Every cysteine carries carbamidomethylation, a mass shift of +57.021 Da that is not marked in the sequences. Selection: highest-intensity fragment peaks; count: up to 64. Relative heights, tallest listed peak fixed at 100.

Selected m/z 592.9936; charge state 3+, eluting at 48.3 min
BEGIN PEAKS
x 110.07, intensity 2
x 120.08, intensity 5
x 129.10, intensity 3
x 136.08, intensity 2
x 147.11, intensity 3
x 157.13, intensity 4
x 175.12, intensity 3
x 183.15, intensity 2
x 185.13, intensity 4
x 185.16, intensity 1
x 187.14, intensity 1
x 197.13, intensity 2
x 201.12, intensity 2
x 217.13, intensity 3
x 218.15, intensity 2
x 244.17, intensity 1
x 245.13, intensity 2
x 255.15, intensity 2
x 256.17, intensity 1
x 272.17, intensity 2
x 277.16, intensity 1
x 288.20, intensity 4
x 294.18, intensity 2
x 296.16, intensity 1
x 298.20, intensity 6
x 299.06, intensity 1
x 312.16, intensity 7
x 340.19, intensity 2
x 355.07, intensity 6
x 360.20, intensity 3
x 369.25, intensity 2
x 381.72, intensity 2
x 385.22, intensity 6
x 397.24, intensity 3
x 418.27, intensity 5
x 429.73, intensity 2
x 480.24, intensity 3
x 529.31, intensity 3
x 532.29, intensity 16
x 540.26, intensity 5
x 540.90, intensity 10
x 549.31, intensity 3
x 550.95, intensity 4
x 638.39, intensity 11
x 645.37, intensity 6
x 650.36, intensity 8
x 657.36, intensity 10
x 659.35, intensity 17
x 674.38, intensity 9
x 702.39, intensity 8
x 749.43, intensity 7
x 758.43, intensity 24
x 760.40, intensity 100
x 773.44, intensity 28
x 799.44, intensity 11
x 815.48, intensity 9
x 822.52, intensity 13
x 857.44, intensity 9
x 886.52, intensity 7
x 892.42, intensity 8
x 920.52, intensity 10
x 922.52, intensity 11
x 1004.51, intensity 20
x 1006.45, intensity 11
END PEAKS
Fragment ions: y1 +K 147.11; y2 +A 218.15; y4 +SL 418.27; y6 +QQ 674.38; y7 +V 773.44; y8 +F 920.52; b3 +RLD 385.22; b4 +F 532.29; b5 +L 645.37; b6 +D 760.40; b7 +P 857.44; b8 +F 1004.51; y1-H2O 129.10; y2-NH3 201.12; y5-NH3 529.31; y6-NH3 657.36; LA-CO internal 157.13; LA internal 185.13; PF-CO internal 217.13; PF internal 245.13; imm(F) 120.08
Peptide call: RLDFLDPFVQQSLAK
Assignment confidence: almost certain
Matched intensity: 52%; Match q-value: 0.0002

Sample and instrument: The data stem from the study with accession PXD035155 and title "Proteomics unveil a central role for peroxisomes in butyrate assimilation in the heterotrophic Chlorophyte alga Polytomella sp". Sample organism: Polytomella sp. SAG 198.80. Experimental condition: strain: SAG 198.80; material: cells; medium: HAP medium with acetate (1 gC/L); time: exponential growth phase. The digestion used trypsin. MS instrument: Q Exactive HF.